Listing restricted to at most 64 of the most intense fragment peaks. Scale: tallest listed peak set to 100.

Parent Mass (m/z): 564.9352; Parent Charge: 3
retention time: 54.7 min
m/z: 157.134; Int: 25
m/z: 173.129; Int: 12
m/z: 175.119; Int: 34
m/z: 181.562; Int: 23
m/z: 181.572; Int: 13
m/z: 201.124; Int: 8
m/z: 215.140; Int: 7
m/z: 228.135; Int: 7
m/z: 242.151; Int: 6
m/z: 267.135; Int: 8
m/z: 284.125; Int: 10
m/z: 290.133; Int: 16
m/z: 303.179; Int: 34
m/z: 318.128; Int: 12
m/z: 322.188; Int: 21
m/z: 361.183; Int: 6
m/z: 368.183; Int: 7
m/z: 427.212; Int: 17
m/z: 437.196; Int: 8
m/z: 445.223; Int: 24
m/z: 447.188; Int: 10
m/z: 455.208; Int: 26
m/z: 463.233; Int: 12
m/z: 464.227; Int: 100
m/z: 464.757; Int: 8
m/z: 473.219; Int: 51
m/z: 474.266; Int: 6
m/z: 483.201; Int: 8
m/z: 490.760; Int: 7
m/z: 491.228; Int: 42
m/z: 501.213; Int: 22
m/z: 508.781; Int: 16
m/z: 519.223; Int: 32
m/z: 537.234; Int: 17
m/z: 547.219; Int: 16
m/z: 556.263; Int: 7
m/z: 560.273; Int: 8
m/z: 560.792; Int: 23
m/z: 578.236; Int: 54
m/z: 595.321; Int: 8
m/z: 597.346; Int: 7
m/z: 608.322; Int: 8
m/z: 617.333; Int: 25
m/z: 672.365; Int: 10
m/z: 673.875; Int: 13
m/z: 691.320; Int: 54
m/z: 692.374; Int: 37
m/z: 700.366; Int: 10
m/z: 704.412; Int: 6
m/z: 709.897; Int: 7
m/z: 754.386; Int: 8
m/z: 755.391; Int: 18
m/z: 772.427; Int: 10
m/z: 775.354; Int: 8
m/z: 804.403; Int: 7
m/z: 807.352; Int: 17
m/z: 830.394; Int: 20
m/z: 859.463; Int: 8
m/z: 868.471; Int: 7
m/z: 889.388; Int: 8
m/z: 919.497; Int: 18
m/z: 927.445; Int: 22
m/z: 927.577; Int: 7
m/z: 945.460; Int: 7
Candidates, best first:
* MWATK(ac)DNIIC(cam)DQR (very strong)
Mass error: +4.6 ppm
Share of listed intensity explained: 20%
Backbone bonds with an ion: 6 of 12
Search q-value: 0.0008
Source protein: Elongator complex protein 2 (ELP2, P42935)
Location: 366-378
Taxon: Saccharomyces cerevisiae
Observed mass: 1691.784 Da
Order taken from the database: M1-W2, A3-N7, C10-D11
Annotated peaks:
m/z: 157.134; Int: 25 [unassigned]
m/z: 173.129; Int: 12 [unassigned]
m/z: 175.119; Int: 34 [y1]
m/z: 181.562; Int: 23 [unassigned]
m/z: 181.572; Int: 13 [unassigned]
m/z: 201.124; Int: 8 [unassigned]
m/z: 215.140; Int: 7 [unassigned]
m/z: 228.135; Int: 7 [unassigned]
m/z: 242.151; Int: 6 [unassigned]
m/z: 267.135; Int: 8 [unassigned]
m/z: 284.125; Int: 10 [unassigned]
m/z: 290.133; Int: 16 [a2]
m/z: 303.179; Int: 34 [y2]
m/z: 318.128; Int: 12 [b2]
m/z: 322.188; Int: 21 [unassigned]
m/z: 361.183; Int: 6 [unassigned]
m/z: 368.183; Int: 7 [unassigned]
m/z: 427.212; Int: 17 [unassigned]
m/z: 437.196; Int: 8 [unassigned]
m/z: 445.223; Int: 24 [unassigned]
m/z: 447.188; Int: 10 [unassigned]
m/z: 455.208; Int: 26 [unassigned]
m/z: 463.233; Int: 12 [unassigned]
m/z: 464.227; Int: 100 [unassigned]
m/z: 464.757; Int: 8 [unassigned]
m/z: 473.219; Int: 51 [unassigned]
m/z: 474.266; Int: 6 [unassigned]
m/z: 483.201; Int: 8 [unassigned]
m/z: 490.760; Int: 7 [unassigned]
m/z: 491.228; Int: 42 [unassigned]
m/z: 501.213; Int: 22 [unassigned]
m/z: 508.781; Int: 16 [unassigned]
m/z: 519.223; Int: 32 [unassigned]
m/z: 537.234; Int: 17 [unassigned]
m/z: 547.219; Int: 16 [unassigned]
m/z: 556.263; Int: 7 [unassigned]
m/z: 560.273; Int: 8 [unassigned]
m/z: 560.792; Int: 23 [unassigned]
m/z: 578.236; Int: 54 [y4]
m/z: 595.321; Int: 8 [unassigned]
m/z: 597.346; Int: 7 [unassigned]
m/z: 608.322; Int: 8 [unassigned]
m/z: 617.333; Int: 25 [unassigned]
m/z: 672.365; Int: 10 [unassigned]
m/z: 673.875; Int: 13 [unassigned]
m/z: 691.320; Int: 54 [y5]
m/z: 692.374; Int: 37 [unassigned]
m/z: 700.366; Int: 10 [unassigned]
m/z: 704.412; Int: 6 [unassigned]
m/z: 709.897; Int: 7 [unassigned]
m/z: 754.386; Int: 8 [unassigned]
m/z: 755.391; Int: 18 [unassigned]
m/z: 772.427; Int: 10 [unassigned]
m/z: 775.354; Int: 8 [unassigned]
m/z: 804.403; Int: 7 [y6]
m/z: 807.352; Int: 17 [unassigned]
m/z: 830.394; Int: 20 [unassigned]
m/z: 859.463; Int: 8 [unassigned]
m/z: 868.471; Int: 7 [unassigned]
m/z: 889.388; Int: 8 [b7]
m/z: 919.497; Int: 18 [unassigned]
m/z: 927.445; Int: 22 [unassigned]
m/z: 927.577; Int: 7 [unassigned]
m/z: 945.460; Int: 7 [unassigned]

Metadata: Source organism: Saccharomyces cerevisiae. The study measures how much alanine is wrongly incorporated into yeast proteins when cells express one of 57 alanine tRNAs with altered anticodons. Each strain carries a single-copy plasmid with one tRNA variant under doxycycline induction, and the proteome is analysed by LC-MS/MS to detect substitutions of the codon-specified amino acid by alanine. The sample: material: cells; medium: medium lacking leucine and uracil. Peptides were produced with trypsin as the protease. Spectra were acquired by HCD fragmentation; the instrument was Orbitrap Eclipse.